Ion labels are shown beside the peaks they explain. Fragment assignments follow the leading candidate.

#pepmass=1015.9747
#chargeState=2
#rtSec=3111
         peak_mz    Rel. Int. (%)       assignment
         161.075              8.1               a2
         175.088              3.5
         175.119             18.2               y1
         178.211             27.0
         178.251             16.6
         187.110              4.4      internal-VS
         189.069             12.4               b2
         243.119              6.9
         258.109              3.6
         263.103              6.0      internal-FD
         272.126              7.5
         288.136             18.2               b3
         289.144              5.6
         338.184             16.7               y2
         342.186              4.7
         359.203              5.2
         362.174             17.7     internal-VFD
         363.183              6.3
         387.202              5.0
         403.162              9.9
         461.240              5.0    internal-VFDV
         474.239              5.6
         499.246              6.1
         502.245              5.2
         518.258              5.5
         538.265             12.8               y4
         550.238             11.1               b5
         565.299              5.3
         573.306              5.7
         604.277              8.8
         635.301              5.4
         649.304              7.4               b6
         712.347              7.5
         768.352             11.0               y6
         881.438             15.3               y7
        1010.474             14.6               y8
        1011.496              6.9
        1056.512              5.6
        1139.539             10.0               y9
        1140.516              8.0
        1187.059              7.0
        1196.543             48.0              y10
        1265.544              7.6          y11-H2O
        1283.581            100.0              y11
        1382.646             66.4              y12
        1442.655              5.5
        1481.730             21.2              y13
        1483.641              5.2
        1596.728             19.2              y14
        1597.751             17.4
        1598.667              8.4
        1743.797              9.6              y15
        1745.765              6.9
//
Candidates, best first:
- GMVFDVVSGEEITEAEYR | confident, 99%
Modifications: none
Calculated monoisotopic mass: 2029.9303 Da
Share of listed intensity explained: 67%
Bond coverage: 14 of 17
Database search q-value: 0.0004
Measured neutral mass: 2029.935 Da

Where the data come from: Source organism: Pyropia haitanensis. Experimental condition: material: thalli; treatment: desiccation to 5% relative water content. Cleaved with trypsin. Acquired on Orbitrap Fusion Lumos with HCD.